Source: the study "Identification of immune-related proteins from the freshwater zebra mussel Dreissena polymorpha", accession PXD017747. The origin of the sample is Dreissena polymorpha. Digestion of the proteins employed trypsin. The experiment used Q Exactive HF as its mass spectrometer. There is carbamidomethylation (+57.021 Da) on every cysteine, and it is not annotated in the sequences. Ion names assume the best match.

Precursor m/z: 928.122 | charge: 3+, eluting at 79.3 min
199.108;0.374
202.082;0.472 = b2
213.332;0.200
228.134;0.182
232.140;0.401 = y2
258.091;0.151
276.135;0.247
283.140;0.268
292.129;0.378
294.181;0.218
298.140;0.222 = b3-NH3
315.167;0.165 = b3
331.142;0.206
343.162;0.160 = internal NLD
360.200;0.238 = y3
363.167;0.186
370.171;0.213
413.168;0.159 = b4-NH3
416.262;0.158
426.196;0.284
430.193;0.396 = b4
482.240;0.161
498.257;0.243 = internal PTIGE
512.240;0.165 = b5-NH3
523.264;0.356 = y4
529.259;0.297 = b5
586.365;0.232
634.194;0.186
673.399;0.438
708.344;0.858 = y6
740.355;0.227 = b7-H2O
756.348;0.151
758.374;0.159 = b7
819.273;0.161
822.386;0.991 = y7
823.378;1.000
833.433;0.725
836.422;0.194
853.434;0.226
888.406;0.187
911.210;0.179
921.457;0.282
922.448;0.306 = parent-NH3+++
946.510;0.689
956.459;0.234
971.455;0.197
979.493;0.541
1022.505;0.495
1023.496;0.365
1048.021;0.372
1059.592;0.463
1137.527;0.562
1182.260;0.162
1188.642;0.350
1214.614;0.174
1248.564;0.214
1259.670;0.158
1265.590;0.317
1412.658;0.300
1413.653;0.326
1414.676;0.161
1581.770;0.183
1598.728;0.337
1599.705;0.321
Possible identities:
1. SNLDVQTIPTIGEFQDTTNGQYQGR (prob. 0.90)
Modifications: none
Chemical formula: C118H184N34O44
Calculated monoisotopic mass: 2781.3206 Da
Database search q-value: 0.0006
Protein: Uncharacterized protein (DPMN_031592, A0A9D4M2L8)
Precursor neutral mass: 2781.344 Da
Stretches of unproven order: S1-N2, Q6-T7, I8-T18, G20-Q21, G24-R25